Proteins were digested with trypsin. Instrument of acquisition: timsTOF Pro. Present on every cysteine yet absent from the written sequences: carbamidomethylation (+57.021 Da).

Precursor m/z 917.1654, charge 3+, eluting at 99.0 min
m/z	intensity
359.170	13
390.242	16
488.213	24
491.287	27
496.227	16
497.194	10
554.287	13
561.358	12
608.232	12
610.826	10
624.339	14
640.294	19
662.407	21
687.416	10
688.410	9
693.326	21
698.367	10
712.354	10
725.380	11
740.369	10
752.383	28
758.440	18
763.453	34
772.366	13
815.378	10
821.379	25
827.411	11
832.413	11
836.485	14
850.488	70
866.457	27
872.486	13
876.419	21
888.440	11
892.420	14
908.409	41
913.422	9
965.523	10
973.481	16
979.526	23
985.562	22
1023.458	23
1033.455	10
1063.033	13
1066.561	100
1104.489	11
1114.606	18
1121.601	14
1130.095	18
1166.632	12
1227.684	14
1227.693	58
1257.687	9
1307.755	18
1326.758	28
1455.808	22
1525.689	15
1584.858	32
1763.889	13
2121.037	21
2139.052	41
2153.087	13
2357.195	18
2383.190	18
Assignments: b(3) (390.242), b(4) (491.287), y(5) (561.358), y(6) (662.407), b(6) (687.416), y(13)^2 (712.354), b(7) (758.440), y(7) (763.453), y(8) (850.488), b(9) (872.486), y(9) (979.526), b(10) (985.562), y(10) (1066.561), b(11) (1114.606), y(22)-NH3^2 (1121.601), y(22)^2 (1130.095), b(12) (1227.693), b(13) (1326.758), b(14) (1455.808), b(15) (1584.858)
Top candidate: IIYTPVAGGLEIVEEVSESTTTTVLK
Confidence: firm, 99%
Modified residues: none
Theoretical neutral mass: 2748.4685 Da
Mass error: +2.1 ppm
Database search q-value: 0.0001
From protein: Collagen alpha-1(XII) chain (GSONMT00009860001, A0A060X6I8)
Residues whose order the peaks leave open: I1-Y3, P5-V6, T22-K26